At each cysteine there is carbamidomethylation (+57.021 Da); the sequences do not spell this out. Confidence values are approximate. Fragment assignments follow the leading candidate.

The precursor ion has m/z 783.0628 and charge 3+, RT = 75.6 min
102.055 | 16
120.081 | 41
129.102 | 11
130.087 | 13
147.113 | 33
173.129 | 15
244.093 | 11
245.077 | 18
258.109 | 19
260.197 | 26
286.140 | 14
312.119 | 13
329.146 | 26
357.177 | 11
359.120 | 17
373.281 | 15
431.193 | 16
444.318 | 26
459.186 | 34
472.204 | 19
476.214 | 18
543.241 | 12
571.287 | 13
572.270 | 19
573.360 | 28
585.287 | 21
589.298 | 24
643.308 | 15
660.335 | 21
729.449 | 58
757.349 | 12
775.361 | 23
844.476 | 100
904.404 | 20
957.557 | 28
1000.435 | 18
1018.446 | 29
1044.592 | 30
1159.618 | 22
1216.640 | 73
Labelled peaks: 147.113 -> y1 +K, 260.197 -> y2 +I, 373.281 -> y3 +L, 444.318 -> y4 +A, 573.360 -> y5 +E, 729.449 -> y7 +GV, 844.476 -> y8 +D, 957.557 -> y9 +L, 1044.592 -> y10 +S, 1159.618 -> y11 +D, 1216.640 -> y12 +G, 258.109 -> b2 +QE, 329.146 -> b3 +A, 476.214 -> b4 +F, 589.298 -> b5 +L, 660.335 -> b6 +A, 775.361 -> b7 +D, 904.404 -> b8 +E, 1018.446 -> b9 +N, 129.102 -> y1-H2O, 130.087 -> y1-NH3, 312.119 -> b3-NH3, 459.186 -> b4-NH3, 571.287 -> b5-H2O, 572.270 -> b5-NH3, 643.308 -> b6-NH3, 757.349 -> b7-H2O, 1000.435 -> b9-H2O, 244.093 -> internal-EN, 245.077 -> internal-DE, 286.140 -> internal-LGD, 357.177 -> internal-ENL, 359.120 -> internal-DEN, 472.204 -> internal-DENL, 102.055 -> immonium E, 120.081 -> immonium F
Assignment: QEAFLADENLGDSLDGVEALIK
Estimated probability: 99%
Next best: none close
Error: +3.2 ppm | Bond coverage: 19 of 21 | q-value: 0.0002 | Observed mass: 2346.167 Da | Order not fixed by the main ion series: Q1-E2, G16-V17

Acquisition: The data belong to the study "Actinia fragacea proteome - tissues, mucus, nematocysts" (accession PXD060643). The sample analysed here came from Actinia fragacea. Conditions of this sample: extract: SDT buffer protein extract, trypsin digest. Proteolysis was carried out with trypsin. The measurements used Q Exactive HF as the mass spectrometer and HCD for fragmentation.